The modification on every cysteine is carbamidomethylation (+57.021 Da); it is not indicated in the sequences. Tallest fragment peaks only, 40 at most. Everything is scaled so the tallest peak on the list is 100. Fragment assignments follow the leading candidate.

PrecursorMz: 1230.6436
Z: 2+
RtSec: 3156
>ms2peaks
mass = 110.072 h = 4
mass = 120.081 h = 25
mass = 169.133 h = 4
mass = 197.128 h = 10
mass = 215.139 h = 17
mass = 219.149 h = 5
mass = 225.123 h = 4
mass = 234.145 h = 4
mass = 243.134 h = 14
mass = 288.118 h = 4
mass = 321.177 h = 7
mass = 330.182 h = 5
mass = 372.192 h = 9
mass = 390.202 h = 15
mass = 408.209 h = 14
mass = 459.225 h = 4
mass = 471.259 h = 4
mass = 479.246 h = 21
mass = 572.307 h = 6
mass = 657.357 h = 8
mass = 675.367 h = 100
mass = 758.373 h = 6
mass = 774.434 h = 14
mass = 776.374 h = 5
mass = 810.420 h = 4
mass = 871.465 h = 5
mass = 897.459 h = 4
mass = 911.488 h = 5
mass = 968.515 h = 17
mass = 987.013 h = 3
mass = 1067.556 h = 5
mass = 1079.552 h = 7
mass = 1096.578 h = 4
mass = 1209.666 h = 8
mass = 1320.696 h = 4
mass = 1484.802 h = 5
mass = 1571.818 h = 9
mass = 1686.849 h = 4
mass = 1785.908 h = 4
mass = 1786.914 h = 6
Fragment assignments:
- 234.145: y2
- 321.177: y3
- 408.209: y4
- 479.246: y5
- 675.367: y7
- 774.434: y8
- 911.488: y9
- 968.515: y10
- 1096.578: y11
- 1209.666: y12
- 1571.818: y15
- 871.465: y17^2
- 243.134: b2
- 390.202: b3
- 1686.849: b15
- 1785.908: b16
- 657.357: y7-H2O
- 1079.552: y11-NH3
- 1320.696: y13-NH3
- 225.123: b2-H2O
- 372.192: b3-H2O
- 471.259: b4-H2O
- 572.307: b5-H2O
- 758.373: b7-H2O
- 215.139: a2
- 169.133: VP-CO internal
- 197.128: VP internal
- 288.118: TEG internal
- 110.072: imm. H
- 120.081: imm. F
- 1786.914: b16 iso1
Peptide: EIFVTEGLSFQLQGHVPVASSSK - secure, 99%
PTMs: none
Monoisotopic mass: 2459.2696 Da
Error: +1.2 ppm
Matched intensity: 90%
Bond coverage: 14 of 22
Protein's organism: Homo sapiens
Order taken from the database: E1-I2, V4-E6, G7-L8, S9-Q11, P17-V18, S22-K23

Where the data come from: Derived from Homo sapiens. Cleavage enzyme: trypsin. Fragmentation was done with HCD.